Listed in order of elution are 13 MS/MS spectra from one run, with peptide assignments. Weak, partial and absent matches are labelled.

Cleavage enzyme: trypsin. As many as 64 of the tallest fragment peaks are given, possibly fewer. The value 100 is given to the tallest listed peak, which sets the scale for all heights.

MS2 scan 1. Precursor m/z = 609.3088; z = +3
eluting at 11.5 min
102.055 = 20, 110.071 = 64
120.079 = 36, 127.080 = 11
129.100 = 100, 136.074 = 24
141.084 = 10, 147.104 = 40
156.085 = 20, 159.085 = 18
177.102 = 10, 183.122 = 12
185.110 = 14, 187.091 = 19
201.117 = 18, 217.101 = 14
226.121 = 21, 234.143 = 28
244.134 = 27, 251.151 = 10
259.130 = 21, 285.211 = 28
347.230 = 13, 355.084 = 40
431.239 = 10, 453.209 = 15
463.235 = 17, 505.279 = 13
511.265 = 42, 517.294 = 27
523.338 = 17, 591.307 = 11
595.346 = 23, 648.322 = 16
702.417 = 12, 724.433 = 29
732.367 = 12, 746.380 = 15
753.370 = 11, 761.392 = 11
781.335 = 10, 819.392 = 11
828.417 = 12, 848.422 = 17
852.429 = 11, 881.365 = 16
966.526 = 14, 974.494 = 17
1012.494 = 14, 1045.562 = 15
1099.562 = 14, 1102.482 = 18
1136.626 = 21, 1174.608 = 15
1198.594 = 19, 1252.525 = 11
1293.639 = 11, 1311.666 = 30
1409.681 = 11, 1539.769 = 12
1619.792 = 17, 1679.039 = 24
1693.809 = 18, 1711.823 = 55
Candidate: LGDEVHENTQNQLLSK selected as M+1
Posterior probability: 99%
Mods: none | Calculated monoisotopic mass: 1823.9014 Da | Bonds covered: 8 of 15
Labelled peaks:
mz,ion
110.071,Imm-H
1711.823,y15
1311.666,y11
234.143,y2
102.055,Imm-E
1693.809,y15-18
1045.562,y9
1174.608,y10
347.230,y3
1539.769,y13
702.417,y6
819.392,y14-17^2
761.392,y13-18^2
1293.639,y11-18

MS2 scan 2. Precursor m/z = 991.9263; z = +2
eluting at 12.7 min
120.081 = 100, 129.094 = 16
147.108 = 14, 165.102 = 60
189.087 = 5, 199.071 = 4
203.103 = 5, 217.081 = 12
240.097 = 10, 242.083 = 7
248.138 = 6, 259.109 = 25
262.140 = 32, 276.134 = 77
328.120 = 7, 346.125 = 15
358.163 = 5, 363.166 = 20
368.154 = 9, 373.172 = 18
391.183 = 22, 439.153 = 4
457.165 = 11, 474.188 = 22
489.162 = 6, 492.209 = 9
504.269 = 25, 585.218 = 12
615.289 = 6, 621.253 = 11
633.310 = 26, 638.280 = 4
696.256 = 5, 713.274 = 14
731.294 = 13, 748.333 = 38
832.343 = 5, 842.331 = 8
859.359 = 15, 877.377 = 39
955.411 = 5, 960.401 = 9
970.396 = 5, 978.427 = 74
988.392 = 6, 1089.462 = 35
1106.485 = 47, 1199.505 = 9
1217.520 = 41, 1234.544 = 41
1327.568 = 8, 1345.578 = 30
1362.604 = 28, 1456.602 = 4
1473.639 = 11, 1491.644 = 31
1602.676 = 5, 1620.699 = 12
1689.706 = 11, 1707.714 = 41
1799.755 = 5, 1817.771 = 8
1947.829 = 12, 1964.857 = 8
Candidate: FQSEEQQQTEDELQ(deam)DK
Posterior probability: 99%
Mods: deamidation on Q14 | Calculated monoisotopic mass: 1981.8389 Da | Bonds covered: 13 of 15
Labelled peaks:
mz,ion
120.081,Imm-F
276.134,b2
978.427,y8
1106.485,b9
1234.544,y10
1707.714,y14
877.377,b7
748.333,y6
262.140,y2
1491.644,y12
1345.578,y11-17
1362.604,y11
633.310,y5
259.109,b2-17
504.269,y4
391.183,y3
363.166,b3
373.172,y3-18
346.125,SEE internal
859.359,b7-18
731.294,b6-18
1620.699,y13
217.081,SE internal
1473.639,y12-18
1689.706,y14-18
621.253,b5
492.209,b4
1817.771,y15-18
248.138,a2
189.087,SE-28 internal
358.163,DEL internal
1602.676,y13-18
199.071,SE-18 internal

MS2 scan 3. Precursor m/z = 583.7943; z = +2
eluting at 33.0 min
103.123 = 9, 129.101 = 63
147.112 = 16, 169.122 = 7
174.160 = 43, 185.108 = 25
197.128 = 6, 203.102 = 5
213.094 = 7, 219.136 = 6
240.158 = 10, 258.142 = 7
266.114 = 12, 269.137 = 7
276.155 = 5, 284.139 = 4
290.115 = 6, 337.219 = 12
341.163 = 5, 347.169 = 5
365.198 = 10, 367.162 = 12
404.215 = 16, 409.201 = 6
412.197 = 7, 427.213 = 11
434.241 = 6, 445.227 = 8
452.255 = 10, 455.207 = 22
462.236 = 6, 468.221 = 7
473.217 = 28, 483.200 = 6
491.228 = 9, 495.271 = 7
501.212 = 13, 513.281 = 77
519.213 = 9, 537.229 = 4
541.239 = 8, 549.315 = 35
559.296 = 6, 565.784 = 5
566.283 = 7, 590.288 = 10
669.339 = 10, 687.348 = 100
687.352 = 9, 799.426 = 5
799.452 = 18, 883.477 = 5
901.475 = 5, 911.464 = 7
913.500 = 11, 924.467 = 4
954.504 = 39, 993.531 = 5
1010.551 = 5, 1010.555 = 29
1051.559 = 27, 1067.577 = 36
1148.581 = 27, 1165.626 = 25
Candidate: DPAT(-h2o)LPWGAEK
Posterior probability: 75%
Labelled peaks:
mz,ion
687.348,y6
129.101,y1-18
954.504,y9
1051.559,y10
404.215,y4
147.112,y1
266.114,b3-18
367.162,b4
669.339,y6-18
590.288,y5
541.239,PWGAE internal
258.142,y2-18
412.197,PWGA internal
462.236,b5-18
559.296,b6-18
341.163,PWG internal
276.155,y2
883.477,y8

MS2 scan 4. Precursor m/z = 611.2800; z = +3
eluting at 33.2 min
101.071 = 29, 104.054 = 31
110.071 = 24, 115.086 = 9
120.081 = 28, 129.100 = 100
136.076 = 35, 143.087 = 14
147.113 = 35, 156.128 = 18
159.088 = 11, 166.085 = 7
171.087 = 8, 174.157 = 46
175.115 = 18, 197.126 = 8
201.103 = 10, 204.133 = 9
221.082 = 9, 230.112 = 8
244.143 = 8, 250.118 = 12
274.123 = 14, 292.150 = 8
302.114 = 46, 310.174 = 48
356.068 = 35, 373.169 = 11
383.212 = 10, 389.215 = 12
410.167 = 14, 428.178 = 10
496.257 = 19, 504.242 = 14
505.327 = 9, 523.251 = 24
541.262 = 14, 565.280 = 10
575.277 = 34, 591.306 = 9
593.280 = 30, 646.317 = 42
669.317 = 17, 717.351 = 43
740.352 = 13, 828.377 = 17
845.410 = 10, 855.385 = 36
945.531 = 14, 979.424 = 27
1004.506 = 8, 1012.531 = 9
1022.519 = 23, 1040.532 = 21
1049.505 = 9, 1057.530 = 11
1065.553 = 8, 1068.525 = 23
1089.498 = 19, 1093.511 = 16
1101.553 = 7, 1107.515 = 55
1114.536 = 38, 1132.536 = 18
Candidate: DPQSIQADMQAAADNAGK selected as M+1
Posterior probability: 99%
Mods: none | Calculated monoisotopic mass: 1829.8214 Da | Bonds covered: 13 of 17
Labelled peaks:
mz,ion
717.351,y8
646.317,y7
855.385,b8
147.113,y1
575.277,y6
104.054,Imm-M
101.071,Imm-Q
523.251,b5-18
828.377,y9-17
669.317,b6
541.262,b5
504.242,y5
410.167,b4-18
740.352,b7
389.215,y4
428.178,b4
845.410,y9
204.133,y2

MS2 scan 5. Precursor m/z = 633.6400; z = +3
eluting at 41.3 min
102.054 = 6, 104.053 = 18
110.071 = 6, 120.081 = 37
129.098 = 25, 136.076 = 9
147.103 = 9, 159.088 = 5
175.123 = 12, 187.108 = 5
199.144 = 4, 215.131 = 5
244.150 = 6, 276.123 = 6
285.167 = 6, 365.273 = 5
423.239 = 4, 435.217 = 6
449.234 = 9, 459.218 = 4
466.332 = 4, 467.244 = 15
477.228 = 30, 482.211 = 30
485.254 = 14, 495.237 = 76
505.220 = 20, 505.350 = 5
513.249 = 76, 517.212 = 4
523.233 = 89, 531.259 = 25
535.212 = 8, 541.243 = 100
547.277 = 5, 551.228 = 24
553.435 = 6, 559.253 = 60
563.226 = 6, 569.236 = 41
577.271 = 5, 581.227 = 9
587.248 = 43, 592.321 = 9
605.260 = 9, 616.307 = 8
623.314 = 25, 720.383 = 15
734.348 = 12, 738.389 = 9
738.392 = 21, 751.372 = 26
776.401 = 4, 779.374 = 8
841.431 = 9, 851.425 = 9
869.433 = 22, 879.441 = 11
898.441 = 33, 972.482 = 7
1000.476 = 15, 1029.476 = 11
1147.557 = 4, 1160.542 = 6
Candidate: EQRPVQMMFQEATFR selected as M+1
Posterior probability: 90%
Mods: none | Calculated monoisotopic mass: 1896.8975 Da | Bonds covered: 6 of 14
Labelled peaks:
mz,ion
120.081,Imm-F
898.441,y7
751.372,y6
623.314,y5
869.433,b7
104.053,Imm-M
720.383,b6-18
1000.476,b8
734.348,y6-17
1029.476,y8
592.321,b5-18
841.431,a7
738.389,b6
851.425,b7-18
972.482,a8
102.054,a1
1160.542,y9
435.217,b7^2
423.239,y3
1147.557,b9

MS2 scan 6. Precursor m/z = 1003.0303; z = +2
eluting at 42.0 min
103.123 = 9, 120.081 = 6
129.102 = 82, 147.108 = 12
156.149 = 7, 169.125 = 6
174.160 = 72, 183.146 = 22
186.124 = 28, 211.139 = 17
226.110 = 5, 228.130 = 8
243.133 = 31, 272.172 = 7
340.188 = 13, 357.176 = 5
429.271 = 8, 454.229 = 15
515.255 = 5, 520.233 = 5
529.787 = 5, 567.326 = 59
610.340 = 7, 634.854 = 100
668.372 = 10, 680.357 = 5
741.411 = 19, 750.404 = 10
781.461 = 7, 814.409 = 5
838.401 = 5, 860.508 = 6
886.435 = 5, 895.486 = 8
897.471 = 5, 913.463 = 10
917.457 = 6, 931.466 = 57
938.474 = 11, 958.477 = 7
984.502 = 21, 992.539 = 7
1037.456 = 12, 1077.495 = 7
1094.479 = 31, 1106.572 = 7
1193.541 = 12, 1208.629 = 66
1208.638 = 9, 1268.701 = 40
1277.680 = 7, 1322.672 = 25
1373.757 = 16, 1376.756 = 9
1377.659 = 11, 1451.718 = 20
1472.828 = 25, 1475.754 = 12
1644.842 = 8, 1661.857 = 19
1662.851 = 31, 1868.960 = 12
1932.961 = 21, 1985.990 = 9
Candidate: IEVPIENPQSDLTPPTPR selected as M+2
Posterior probability: 99%
Mods: none | Calculated monoisotopic mass: 2002.0371 Da | Bonds covered: 9 of 17
Labelled peaks:
mz,ion
1208.629,y11
567.326,y5
1662.851,y15 M+1
243.133,b2
1322.672,y12
1451.718,y13
1661.857,y15
454.229,PIEN internal
340.188,PIE internal
668.372,y6
1644.842,y15-17
781.461,y7
272.172,y2
357.176,IEN internal

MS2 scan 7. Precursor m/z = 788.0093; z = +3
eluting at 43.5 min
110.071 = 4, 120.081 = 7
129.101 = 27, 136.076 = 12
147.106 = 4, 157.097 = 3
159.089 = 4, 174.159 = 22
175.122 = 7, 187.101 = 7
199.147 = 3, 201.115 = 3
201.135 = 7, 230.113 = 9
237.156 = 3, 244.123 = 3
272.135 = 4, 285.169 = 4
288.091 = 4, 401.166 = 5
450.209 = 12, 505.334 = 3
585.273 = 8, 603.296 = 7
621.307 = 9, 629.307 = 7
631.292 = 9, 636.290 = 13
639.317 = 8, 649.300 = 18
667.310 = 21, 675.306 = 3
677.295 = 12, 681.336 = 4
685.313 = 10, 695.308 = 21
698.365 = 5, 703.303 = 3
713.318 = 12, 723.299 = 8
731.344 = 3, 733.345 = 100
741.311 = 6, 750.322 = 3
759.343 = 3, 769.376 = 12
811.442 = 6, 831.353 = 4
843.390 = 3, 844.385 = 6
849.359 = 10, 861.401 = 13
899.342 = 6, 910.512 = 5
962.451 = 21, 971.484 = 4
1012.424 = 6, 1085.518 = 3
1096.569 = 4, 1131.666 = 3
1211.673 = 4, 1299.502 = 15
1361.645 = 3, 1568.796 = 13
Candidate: VGEDPSTYYGDDVTQPWGSMR selected as M+2
Posterior probability: 99%
Mods: none | Calculated monoisotopic mass: 2359.0063 Da | Bonds covered: 10 of 20
Labelled peaks:
mz,ion
733.345,y6
129.101,a2
962.451,y8
1299.502,b12
636.290,y5
861.401,y7
450.209,y4
136.076,Imm-Y
849.359,b8
230.113,TQ internal
1012.424,b9
401.166,b4
831.353,b8-18
843.390,y7-18
157.097,b2

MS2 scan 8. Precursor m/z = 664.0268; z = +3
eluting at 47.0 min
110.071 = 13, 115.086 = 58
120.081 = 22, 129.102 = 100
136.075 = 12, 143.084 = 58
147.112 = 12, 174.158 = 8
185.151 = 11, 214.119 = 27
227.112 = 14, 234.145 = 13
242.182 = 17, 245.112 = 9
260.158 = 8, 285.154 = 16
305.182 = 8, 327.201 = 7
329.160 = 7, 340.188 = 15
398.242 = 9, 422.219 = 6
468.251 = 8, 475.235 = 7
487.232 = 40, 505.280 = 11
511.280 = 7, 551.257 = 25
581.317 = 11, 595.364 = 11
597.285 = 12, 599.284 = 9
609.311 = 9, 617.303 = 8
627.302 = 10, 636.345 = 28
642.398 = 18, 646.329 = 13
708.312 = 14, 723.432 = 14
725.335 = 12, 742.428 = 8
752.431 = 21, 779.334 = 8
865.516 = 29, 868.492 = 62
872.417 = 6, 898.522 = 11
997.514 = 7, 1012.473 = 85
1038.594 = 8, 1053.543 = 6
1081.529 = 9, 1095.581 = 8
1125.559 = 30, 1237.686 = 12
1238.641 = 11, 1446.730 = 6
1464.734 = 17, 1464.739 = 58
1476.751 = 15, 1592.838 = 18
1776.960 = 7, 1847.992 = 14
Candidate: AAAALKPELLGT(-h2o)FQEYASK
Posterior probability: 90%
Mods: dehydration on T12 | Calculated monoisotopic mass: 1989.0571 Da | Bonds covered: 14 of 18
Labelled peaks:
mz,ion
129.102,y1-18
1012.473,y9
1464.739,y13
143.084,b2
115.086,a2
1125.559,y10
865.516,b9
214.119,b3
120.081,Imm-F
752.431,b8
1592.838,y14
285.154,b4
340.188,PEL internal
1847.992,y17
234.145,y2
147.112,y1
597.285,y5
136.075,Imm-Y
1238.641,y11
398.242,b5
468.251,y4
305.182,y3
327.201,AAAL internal
1776.960,y16
1446.730,y13-18
872.417,y7

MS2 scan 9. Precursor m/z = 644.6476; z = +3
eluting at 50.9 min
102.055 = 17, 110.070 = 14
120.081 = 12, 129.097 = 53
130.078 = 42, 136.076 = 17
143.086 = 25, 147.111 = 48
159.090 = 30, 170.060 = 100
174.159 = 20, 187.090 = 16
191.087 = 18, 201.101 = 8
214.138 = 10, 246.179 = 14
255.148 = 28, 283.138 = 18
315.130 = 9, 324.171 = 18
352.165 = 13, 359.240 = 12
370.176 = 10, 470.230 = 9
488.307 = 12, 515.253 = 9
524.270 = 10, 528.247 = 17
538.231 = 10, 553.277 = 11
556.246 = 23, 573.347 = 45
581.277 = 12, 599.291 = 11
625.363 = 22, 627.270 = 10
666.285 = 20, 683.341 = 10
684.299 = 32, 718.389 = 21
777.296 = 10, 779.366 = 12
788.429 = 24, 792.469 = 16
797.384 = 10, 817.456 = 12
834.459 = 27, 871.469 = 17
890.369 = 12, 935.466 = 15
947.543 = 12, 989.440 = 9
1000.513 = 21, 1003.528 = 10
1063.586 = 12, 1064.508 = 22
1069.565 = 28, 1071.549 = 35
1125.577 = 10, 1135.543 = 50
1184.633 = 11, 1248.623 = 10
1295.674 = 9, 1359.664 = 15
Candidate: no peptide assigned

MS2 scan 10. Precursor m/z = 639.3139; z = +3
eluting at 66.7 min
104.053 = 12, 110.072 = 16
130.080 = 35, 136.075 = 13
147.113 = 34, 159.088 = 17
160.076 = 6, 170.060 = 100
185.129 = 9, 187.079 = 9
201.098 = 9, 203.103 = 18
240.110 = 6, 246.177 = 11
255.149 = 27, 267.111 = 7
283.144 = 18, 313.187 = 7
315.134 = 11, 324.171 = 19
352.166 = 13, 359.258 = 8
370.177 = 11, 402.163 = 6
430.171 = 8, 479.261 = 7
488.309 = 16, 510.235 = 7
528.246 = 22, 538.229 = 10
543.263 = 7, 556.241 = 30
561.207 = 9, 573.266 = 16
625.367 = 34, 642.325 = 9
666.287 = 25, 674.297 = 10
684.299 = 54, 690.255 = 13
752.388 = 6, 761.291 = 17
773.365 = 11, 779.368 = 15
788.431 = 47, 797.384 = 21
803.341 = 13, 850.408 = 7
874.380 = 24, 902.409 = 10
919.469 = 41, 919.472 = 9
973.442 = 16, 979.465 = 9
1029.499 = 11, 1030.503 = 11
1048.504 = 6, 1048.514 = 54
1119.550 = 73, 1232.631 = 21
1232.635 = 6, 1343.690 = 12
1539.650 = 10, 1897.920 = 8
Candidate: unassigned

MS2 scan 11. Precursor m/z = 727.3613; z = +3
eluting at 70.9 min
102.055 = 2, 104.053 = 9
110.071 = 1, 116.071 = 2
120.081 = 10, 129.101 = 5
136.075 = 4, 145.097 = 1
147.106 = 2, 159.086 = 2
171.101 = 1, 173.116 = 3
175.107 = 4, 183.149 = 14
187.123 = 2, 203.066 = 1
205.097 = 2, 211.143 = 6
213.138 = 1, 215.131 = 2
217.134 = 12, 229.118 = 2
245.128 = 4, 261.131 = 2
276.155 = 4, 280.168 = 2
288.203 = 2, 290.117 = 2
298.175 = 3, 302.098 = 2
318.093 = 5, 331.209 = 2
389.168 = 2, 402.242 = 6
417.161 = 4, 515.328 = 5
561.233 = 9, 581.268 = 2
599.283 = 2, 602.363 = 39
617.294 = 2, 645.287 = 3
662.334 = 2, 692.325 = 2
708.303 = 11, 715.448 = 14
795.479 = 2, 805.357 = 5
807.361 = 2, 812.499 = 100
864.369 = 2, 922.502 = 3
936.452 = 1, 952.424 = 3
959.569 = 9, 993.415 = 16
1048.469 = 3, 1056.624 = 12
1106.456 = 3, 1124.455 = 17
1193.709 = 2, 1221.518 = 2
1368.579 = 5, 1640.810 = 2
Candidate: DADVFKN(deam)GEM(ox)PFPISLAVGR
Posterior probability: 80%
Labelled peaks:
mz,ion
812.499,y8
602.363,y6
1124.455,b10
183.149,PI-28 internal
715.448,y7
1056.624,y10
217.134,PF-28 internal
120.081,Imm-F
104.053,Imm-M
959.569,y9
402.242,y4
211.143,PI internal
1368.579,b12
515.328,y5
245.128,PF internal
298.175,PIS internal
1106.456,b10-18
1221.518,b11
331.209,y3
280.168,PIS-18 internal
102.055,Imm-E
795.479,y8-17
302.098,b3

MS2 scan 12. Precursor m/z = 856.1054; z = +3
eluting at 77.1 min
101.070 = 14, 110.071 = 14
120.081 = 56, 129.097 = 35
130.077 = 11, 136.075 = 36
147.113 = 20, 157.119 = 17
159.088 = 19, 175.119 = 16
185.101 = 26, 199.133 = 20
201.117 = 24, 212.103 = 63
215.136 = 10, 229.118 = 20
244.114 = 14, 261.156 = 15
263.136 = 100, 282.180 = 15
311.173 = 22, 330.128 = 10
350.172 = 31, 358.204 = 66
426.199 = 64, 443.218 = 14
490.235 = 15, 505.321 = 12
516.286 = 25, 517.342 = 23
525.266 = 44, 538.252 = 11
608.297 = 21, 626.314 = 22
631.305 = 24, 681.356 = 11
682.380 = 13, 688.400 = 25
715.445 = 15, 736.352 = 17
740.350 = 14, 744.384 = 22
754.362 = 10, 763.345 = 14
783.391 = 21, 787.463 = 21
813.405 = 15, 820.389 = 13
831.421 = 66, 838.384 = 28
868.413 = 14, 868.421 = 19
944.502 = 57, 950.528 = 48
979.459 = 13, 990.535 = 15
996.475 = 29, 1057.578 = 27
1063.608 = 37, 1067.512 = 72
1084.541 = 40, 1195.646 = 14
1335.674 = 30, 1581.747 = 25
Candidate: (+26)-ANVDVTNQQAVDDLLLSLDGTPNK
Posterior probability: 90%
Mods: an acetaldehyde adduct on the N-terminus | Calculated monoisotopic mass: 2565.2922 Da | Bonds covered: 17 of 23
Labelled peaks:
mz,ion
1067.512,b10
831.421,y8
358.204,y3
426.199,b4
212.103,b2
944.502,y9
525.266,b5
996.475,b9
1057.578,y10
631.305,y6
744.384,y7
626.314,b6
311.173,b3
608.297,b6-18
147.113,y1
229.118,DL internal
261.156,y2
813.405,y8-18
868.413,b8
101.070,Imm-Q
740.350,b7
979.459,b9-17
330.128,VDD internal

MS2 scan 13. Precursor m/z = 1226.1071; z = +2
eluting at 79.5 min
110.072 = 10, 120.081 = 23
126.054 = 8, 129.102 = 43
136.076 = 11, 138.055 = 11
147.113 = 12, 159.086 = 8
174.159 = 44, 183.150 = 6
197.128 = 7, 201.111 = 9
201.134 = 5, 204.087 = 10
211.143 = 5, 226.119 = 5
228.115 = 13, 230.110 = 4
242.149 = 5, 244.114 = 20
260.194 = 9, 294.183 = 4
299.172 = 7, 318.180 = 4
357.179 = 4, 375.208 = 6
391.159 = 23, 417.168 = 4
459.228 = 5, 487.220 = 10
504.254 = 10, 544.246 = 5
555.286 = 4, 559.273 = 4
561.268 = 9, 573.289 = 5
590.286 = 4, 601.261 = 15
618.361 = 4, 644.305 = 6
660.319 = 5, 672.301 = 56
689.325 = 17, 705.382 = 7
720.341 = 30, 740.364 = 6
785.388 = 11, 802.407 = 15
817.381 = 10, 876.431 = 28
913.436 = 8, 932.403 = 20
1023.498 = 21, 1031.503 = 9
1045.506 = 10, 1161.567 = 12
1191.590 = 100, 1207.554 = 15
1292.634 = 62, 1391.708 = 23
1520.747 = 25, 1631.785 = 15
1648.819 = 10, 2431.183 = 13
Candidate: QDFLNALQEVTPAFGVSEEDLK selected as M+1
Posterior probability: 98%
Mods: none | Calculated monoisotopic mass: 2449.2013 Da | Bonds covered: 13 of 21
Labelled peaks:
mz,ion
1191.590,y11
1292.634,y12
672.301,b6-17
129.102,y1-18
720.341,y6
876.431,y8
1520.747,y14
1391.708,y13
391.159,b3
120.081,Imm-F
1023.498,y9
689.325,b6
601.261,b5-17
802.407,b7
1161.567,y21^2
147.113,y1
785.388,b7-17
1648.819,y15
487.220,b4-17
260.194,y2
913.436,b8-17
299.172,LNA internal
242.149,LQ internal
357.179,QEV internal